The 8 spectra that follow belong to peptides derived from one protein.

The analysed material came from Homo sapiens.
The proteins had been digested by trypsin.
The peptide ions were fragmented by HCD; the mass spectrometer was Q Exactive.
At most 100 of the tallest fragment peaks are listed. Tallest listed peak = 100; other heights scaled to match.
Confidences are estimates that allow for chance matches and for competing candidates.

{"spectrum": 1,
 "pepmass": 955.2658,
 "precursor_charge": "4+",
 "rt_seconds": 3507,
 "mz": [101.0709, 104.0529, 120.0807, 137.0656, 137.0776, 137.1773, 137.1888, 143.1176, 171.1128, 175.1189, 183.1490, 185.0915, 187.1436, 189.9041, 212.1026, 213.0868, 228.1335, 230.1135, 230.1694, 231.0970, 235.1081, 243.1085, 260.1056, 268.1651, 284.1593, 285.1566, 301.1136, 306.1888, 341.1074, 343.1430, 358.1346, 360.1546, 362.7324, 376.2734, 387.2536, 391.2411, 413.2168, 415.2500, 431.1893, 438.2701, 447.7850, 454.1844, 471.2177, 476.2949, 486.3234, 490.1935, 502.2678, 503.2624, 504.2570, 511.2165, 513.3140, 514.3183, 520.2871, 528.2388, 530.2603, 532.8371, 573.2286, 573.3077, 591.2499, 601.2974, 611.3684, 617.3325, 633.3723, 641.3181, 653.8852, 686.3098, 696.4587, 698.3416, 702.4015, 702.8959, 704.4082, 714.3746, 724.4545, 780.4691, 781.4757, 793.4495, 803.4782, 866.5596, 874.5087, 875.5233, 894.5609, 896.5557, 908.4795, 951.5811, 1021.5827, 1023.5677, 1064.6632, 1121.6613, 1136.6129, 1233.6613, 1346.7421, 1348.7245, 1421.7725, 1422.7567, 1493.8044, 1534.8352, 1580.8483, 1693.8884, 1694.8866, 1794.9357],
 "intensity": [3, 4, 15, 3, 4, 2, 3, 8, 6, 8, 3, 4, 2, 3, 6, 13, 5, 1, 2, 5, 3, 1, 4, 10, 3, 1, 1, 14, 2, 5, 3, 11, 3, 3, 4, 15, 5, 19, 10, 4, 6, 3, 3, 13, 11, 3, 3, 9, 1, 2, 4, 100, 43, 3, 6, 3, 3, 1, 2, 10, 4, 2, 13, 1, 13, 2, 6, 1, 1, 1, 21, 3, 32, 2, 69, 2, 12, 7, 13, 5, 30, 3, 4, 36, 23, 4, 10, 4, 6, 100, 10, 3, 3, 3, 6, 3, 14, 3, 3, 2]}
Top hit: (tmt)-GGAVPIGIGIGNADITEMQTISFIPDFAVAIPTFR, very high
Ion assignments: y1 (175.12), y4 (520.29), y5 (633.37), y6 (704.41), y7 (803.48), y8 (874.51), y9 (1021.58), y10 (1136.61), y11 (1233.66), y11^2+ (617.33), y12 (1346.74), y13 (1493.80), y14 (1580.85), b3 (415.25), b4 (514.32), b5 (611.37), b6 (724.45), b7 (781.48), b8 (894.56), b9 (951.58), b10 (1064.66), y4-NH3 (503.26), y32-NH3^2+ (1693.89), a3 (387.25), a4 (486.32), a6 (696.46), a8 (866.56), int AV-CO (143.12), int AV (171.11), int PD-CO (185.09), int QT-H2O (212.10), int PD (213.09), int GAV (228.13), int QT (230.11), int TE (231.10), int SF (235.11), int GNA (243.11), int MQ (260.11), int AVP (268.17), int IGN (285.16), int NAD (301.11), int GNAD (358.13), int PDF (360.15), int PDFA (431.19), int PIGIG (438.27), int TEMQ (490.19), int PDFAV (530.26), int PDFAVA (601.30), imm(Q) (101.07), imm(M) (104.05), imm(F) (120.08), whole tag (230.17)

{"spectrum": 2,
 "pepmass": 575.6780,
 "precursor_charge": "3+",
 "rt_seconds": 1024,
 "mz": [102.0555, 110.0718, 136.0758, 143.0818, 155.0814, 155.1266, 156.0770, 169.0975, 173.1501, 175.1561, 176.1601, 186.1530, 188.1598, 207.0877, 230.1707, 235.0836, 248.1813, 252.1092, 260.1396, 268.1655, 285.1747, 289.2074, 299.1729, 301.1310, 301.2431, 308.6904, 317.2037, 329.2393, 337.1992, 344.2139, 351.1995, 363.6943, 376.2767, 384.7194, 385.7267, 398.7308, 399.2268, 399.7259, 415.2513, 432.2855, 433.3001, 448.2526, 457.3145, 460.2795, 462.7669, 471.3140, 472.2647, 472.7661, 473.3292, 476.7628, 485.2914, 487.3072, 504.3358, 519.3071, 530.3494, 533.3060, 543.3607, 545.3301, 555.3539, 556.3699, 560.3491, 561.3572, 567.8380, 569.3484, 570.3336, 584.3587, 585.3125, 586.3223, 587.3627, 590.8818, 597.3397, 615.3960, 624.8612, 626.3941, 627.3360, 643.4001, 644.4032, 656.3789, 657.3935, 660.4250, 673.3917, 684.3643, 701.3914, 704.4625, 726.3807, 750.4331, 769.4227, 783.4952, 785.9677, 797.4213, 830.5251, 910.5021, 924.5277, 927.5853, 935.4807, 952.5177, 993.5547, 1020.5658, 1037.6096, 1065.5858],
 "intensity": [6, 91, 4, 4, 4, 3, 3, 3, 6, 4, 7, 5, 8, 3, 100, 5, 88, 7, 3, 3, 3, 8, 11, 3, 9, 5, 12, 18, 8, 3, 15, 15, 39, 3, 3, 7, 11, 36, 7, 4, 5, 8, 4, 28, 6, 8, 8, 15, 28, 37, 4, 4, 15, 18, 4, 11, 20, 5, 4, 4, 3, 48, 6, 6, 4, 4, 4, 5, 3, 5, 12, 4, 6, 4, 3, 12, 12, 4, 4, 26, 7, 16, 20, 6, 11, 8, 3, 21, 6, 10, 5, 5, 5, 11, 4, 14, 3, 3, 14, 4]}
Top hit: (tmt)-RGNSGPPGIVGQK(tmt), very high
Ion assignments: y1 (376.28), y2 (504.34), y3 (561.36), y4 (660.43), y6 (830.53), y7 (927.59), b5 (701.39), b5^2+ (351.20), b6^2+ (399.73), b7^2+ (448.25), b8 (952.52), b8^2+ (476.76), b9^2+ (533.31), y2-NH3 (487.31), y4-NH3 (643.40), b5-NH3 (684.36), a5 (673.39), a8 (924.53), int PGI (268.17), whole tag (230.17)

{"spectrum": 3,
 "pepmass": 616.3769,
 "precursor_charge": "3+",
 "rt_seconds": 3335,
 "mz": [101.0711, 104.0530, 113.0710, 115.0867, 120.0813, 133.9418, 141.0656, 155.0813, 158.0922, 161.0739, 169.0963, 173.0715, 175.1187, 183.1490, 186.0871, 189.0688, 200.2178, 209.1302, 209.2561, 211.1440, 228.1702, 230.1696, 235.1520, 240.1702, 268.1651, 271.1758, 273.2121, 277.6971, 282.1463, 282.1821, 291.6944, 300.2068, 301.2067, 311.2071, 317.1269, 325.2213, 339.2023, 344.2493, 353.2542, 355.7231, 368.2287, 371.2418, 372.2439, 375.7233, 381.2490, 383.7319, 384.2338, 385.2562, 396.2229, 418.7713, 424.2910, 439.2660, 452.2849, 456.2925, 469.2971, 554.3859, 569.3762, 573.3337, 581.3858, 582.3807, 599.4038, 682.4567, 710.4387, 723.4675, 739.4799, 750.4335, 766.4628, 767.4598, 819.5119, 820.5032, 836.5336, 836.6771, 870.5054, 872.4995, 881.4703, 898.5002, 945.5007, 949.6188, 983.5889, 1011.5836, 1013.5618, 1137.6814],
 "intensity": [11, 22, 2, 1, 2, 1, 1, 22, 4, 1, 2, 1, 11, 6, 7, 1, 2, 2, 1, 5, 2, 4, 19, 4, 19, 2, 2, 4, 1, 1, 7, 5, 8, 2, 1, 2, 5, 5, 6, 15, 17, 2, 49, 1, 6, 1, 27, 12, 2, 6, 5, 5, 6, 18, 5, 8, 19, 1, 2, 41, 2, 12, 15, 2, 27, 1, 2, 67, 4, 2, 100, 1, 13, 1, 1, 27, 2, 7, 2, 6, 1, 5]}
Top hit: (tmt)-AAPLQGMLPGLLAPLR, very high
Ion assignments: y1 (175.12), y3 (385.26), y4 (456.29), y5 (569.38), y6 (682.46), y7 (739.48), y8 (836.53), y8^2+ (418.77), y9 (949.62), y11 (1137.68), b1 (301.21), b2 (372.24), b3 (469.30), b4 (582.38), b5 (710.44), b6 (767.46), b7 (898.50), b8 (1011.58), y1-NH3 (158.09), y2-NH3 (271.18), y3-NH3 (368.23), y4-NH3 (439.27), y8-NH3 (819.51), b6-NH3 (750.43), b7-NH3 (881.47), a1 (273.21), a2 (344.25), a4 (554.39), a7 (870.51), a8 (983.59), int PG (155.08), int GM-CO (161.07), int AP (169.10), int PL-CO (183.15), int QG (186.09), int GM (189.07), int PL (211.14), int LPG (268.17), int APL (282.18), int QGM (317.13), int PLQ (339.20), int LPGL (381.25), int PLQG (396.22), int PGLLA (452.28), imm(Q) (101.07), imm(M) (104.05), whole tag (230.17)

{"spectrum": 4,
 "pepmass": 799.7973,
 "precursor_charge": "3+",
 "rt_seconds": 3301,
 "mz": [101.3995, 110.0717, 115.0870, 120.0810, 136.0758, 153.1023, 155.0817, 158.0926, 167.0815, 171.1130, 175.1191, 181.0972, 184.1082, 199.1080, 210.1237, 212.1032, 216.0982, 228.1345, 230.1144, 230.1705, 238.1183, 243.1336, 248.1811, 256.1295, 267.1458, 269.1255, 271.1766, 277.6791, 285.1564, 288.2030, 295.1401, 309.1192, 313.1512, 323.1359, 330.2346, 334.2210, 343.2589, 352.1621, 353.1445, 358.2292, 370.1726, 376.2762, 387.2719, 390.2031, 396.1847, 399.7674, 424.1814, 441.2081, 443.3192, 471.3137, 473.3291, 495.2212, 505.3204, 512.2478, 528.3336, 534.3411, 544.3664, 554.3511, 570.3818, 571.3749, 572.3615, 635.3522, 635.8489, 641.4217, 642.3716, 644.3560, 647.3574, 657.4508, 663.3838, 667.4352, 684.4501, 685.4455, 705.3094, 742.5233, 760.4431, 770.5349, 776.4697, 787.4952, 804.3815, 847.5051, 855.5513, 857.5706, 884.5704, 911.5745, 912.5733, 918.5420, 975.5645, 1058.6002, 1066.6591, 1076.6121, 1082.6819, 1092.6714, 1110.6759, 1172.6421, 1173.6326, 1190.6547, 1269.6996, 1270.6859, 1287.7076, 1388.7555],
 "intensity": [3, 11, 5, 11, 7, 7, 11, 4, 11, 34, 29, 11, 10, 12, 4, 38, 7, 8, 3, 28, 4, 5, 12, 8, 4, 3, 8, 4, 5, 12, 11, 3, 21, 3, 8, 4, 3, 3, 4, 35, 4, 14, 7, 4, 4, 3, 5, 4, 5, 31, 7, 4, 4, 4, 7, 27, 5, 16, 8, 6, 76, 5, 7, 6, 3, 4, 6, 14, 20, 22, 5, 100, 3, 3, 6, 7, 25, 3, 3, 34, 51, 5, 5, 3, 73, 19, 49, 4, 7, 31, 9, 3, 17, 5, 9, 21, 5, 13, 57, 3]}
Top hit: (tmt)-QLTLLGGPTPNTGAALEFVLR, very high
Ion assignments: y1 (175.12), y2 (288.20), y3 (387.27), y4 (534.34), y5 (663.38), y6 (776.47), y7 (847.51), y8 (918.54), y9 (975.56), y10 (1076.61), y11 (1190.65), y12 (1287.71), y12^2+ (644.36), y13 (1388.76), b1 (358.23), b2 (471.31), b3 (572.36), b4 (685.45), b6 (855.55), b7 (912.57), b9 (1110.68), y1-NH3 (158.09), y2-NH3 (271.18), y10-H2O (1058.60), y11-H2O (1172.64), y11-NH3 (1173.63), y12-H2O (1269.70), y12-NH3 (1270.69), y12-H2O^2+ (635.35), y12-NH3^2+ (635.85), b3-H2O (554.35), b4-H2O (667.44), b9-H2O (1092.67), a1 (330.23), a2 (443.32), a3 (544.37), a4 (657.45), a9 (1082.68), int GP (155.08), int LG (171.11), int PT-H2O (181.10), int PN-CO (184.11), int PT (199.11), int PN (212.10), int NT (216.10), int LGG (228.13), int TGA (230.11), int GPT-H2O (238.12), int LE (243.13), int GPT (256.13), int TPN-H2O (295.14), int TPN (313.15), int PNTG (370.17), int LEF (390.20), int PNTGA (441.21), int PNTGAA (512.25), imm(F) (120.08), whole tag (230.17)

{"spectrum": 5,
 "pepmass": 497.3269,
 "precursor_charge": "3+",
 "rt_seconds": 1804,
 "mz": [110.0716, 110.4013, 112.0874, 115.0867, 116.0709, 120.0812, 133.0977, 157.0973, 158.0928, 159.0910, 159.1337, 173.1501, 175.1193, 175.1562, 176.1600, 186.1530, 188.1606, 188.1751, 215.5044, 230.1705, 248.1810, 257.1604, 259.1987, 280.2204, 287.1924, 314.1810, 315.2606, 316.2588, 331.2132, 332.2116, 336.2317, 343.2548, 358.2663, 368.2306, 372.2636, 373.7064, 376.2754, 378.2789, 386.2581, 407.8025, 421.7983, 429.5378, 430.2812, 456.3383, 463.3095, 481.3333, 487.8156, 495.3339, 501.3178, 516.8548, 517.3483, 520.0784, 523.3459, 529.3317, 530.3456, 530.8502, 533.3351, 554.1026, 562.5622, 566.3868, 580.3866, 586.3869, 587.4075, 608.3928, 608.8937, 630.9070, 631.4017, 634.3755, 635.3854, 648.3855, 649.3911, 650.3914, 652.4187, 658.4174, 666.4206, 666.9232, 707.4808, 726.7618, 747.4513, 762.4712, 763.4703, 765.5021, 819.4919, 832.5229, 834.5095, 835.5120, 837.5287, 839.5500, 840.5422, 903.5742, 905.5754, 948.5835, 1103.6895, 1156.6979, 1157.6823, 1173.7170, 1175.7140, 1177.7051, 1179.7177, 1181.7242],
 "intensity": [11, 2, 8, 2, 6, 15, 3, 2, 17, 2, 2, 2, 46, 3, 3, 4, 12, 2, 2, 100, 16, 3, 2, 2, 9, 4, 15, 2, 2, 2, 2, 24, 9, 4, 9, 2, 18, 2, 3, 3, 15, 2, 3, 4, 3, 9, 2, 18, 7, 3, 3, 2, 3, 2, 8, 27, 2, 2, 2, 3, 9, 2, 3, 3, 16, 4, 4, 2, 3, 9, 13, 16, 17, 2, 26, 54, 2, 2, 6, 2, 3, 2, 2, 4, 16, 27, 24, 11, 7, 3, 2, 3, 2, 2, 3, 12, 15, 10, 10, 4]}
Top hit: (tmt)-GVK(tmt)VFAVGVR, very high
Ion assignments: y1 (175.12), y3 (331.21), y4 (430.28), y5 (501.32), y6 (648.39), y7 (747.45), b1 (287.19), b2 (386.26), b3^2+ (372.26), b4^2+ (421.80), b5^2+ (495.33), b6^2+ (530.85), b7^2+ (580.39), b8^2+ (608.89), y1-NH3 (158.09), y2-NH3 (257.16), y3-NH3 (314.18), a1 (259.20), a2 (358.27), imm(R-NH3) (112.09), imm(F) (120.08), whole tag (230.17)

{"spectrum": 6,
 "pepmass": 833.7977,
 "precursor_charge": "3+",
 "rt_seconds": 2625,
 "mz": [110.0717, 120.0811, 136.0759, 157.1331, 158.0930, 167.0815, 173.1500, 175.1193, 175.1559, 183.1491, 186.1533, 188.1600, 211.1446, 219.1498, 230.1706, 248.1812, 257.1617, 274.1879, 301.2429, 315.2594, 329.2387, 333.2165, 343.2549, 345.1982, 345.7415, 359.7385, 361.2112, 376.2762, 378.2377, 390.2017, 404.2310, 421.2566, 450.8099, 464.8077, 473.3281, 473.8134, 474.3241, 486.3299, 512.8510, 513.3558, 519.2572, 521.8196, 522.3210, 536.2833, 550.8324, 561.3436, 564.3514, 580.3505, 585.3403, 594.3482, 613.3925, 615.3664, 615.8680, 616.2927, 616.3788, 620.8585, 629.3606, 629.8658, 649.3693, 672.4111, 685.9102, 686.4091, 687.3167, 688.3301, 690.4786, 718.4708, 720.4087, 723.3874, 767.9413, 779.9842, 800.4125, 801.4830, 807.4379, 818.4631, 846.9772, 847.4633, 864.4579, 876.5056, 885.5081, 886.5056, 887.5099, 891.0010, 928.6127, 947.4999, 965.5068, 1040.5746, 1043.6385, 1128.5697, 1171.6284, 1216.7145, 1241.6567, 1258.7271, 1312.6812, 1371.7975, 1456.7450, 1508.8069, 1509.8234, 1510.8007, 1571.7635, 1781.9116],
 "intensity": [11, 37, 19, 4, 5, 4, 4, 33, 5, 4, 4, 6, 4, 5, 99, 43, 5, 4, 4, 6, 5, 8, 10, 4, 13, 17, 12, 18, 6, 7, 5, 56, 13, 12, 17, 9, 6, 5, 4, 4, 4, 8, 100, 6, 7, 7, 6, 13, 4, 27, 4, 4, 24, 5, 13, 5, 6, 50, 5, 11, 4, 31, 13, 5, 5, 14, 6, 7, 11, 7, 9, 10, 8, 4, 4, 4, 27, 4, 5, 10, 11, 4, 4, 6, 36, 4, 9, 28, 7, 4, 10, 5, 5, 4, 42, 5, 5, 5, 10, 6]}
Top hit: (tmt)-MK(tmt)PLDGSALYTGSALDFVR, very high
Ion assignments: y1 (175.12), y2 (274.19), y3 (421.26), y4 (536.28), y5 (649.37), y6 (720.41), y7 (807.44), y8 (864.46), y9 (965.51), y10 (1128.57), y11 (1241.66), y12 (1312.68), y14 (1456.75), y15 (1571.76), y17 (1781.91), b1 (361.21), b2 (718.47), b2^2+ (359.74), b4 (928.61), b4^2+ (464.81), b5 (1043.64), b5^2+ (522.32), b6^2+ (550.83), b7^2+ (594.35), b8 (1258.73), b8^2+ (629.87), b9^2+ (686.41), b10^2+ (767.94), b11^2+ (818.46), b12^2+ (846.98), y1-NH3 (158.09), y2-NH3 (257.16), y3-NH3 (404.23), y4-NH3 (519.26), y9-H2O (947.50), b7-H2O^2+ (585.34), b8-H2O^2+ (620.86), a1 (333.22), a2 (690.48), int PL-CO (183.15), int PL (211.14), imm(F) (120.08), imm(Y) (136.08), whole tag (230.17)

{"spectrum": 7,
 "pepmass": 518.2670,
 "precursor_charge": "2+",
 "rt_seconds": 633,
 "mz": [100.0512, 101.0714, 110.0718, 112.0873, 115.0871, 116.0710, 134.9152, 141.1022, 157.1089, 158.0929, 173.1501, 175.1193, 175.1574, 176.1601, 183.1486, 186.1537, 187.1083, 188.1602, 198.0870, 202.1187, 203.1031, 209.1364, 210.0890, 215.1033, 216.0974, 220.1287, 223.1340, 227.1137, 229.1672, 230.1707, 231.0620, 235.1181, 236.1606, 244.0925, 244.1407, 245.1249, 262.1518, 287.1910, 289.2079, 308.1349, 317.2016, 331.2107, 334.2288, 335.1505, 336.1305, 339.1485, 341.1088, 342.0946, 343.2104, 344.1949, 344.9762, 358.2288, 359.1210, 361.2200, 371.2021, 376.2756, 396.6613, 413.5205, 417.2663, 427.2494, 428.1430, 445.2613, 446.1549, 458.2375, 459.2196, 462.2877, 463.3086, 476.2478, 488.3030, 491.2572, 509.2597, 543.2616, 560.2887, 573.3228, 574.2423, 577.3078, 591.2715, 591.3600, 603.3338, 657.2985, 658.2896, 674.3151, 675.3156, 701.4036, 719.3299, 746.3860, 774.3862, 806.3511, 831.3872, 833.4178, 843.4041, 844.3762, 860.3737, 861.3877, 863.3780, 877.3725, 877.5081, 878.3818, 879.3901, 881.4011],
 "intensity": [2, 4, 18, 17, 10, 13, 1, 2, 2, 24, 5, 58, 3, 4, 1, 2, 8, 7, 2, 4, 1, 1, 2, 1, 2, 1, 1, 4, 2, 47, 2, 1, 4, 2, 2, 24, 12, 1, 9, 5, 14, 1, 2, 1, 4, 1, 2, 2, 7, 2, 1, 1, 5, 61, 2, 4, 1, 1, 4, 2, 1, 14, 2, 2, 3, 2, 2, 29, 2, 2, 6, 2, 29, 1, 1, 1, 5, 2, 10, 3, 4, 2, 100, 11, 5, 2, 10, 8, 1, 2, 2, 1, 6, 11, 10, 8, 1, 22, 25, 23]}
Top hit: (tmt)-SQDDVSR, very high
Ion assignments: y1 (175.12), y2 (262.15), y3 (361.22), y4 (476.25), y5 (591.27), y6 (719.33), b1 (317.20), b2 (445.26), b3 (560.29), b4 (675.32), b5 (774.39), y1-H2O (157.11), y1-NH3 (158.09), y2-H2O (244.14), y2-NH3 (245.12), y3-H2O (343.21), y3-NH3 (344.19), y4-H2O (458.24), y4-NH3 (459.22), y5-NH3 (574.24), b2-H2O (427.25), b3-NH3 (543.26), b4-H2O (657.30), b4-NH3 (658.29), b6-H2O (843.40), a1 (289.21), a2 (417.27), a5 (746.39), precursor-H2O^2+ (509.26), int VS (187.11), int DV (215.10), int QD-CO (216.10), int DD (231.06), int QD (244.09), int QDD (359.12), imm(Q) (101.07), imm(R-NH3) (112.09), whole tag (230.17)

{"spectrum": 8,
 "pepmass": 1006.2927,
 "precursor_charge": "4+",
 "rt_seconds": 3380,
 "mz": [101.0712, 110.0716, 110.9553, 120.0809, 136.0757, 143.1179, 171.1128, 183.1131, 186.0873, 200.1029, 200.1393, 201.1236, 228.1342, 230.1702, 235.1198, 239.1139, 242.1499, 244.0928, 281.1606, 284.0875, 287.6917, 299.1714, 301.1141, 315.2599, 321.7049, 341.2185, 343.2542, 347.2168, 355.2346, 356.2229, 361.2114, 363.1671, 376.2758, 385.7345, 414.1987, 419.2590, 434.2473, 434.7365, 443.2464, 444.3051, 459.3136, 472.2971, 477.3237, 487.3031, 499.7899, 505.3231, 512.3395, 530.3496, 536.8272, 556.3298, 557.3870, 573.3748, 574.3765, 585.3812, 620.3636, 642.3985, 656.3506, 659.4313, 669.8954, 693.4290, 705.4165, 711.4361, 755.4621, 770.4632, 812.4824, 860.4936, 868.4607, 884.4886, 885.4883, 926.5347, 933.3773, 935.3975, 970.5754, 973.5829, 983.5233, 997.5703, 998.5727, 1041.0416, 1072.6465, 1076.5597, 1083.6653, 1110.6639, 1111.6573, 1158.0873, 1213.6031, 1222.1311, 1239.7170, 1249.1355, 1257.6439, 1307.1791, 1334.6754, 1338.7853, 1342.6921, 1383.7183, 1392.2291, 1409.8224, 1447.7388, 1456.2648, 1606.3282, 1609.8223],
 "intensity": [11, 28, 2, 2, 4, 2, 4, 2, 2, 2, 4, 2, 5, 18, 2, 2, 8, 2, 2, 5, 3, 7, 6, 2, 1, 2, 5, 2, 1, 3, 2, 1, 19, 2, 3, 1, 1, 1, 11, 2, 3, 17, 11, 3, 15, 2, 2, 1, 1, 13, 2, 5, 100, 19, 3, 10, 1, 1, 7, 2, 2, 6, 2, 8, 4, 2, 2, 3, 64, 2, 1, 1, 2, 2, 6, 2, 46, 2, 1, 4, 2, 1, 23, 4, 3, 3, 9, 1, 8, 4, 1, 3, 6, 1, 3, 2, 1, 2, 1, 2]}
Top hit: (tmt)-LEIGQDLIQVAVAQYADTVRPEFYFNTHPTK(tmt), very high
Ion assignments: y1 (376.28), y2 (477.32), y3 (574.38), y3^2+ (287.69), y4 (711.44), y4^2+ (356.22), y5 (812.48), y6 (926.53), y9 (1383.72), y11 (1609.82), y14^2+ (983.52), y15^2+ (1041.04), y16^2+ (1076.56), y17^2+ (1158.09), y19^2+ (1257.64), y20^2+ (1307.18), y21^2+ (1342.69), y22^2+ (1392.23), y23^2+ (1456.26), b1 (343.25), b2 (472.30), b3 (585.38), b4 (642.40), b5 (770.46), b6 (885.49), b7 (998.57), b8 (1111.66), b9 (1239.72), b10 (1338.79), b11 (1409.82), y2-H2O (459.31), y4-H2O (693.43), y4-H2O^2+ (347.22), y18-NH3^2+ (1213.60), y23-NH3^2+ (1447.74), b6-NH3 (868.46), a1 (315.26), a2 (444.31), a3 (557.39), a7 (970.58), a8 (1083.67), int IG-CO (143.12), int IG (171.11), int TV-H2O (183.11), int GQ (186.09), int AQ (200.10), int QV-CO (200.14), int TV (201.12), int QV (228.13), int HP (235.12), int TH (239.11), int IQ (242.15), int QD (244.09), int IGQ (299.17), int GQD (301.11), int IQV (341.22), int LIQ (355.23), int AQY (363.17), int IGQD (414.20), imm(Q) (101.07), imm(H) (110.07), imm(F) (120.08), imm(Y) (136.08), whole tag (230.17)

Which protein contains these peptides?
Collagen alpha-3(VI) chain (COL6A3, P12111).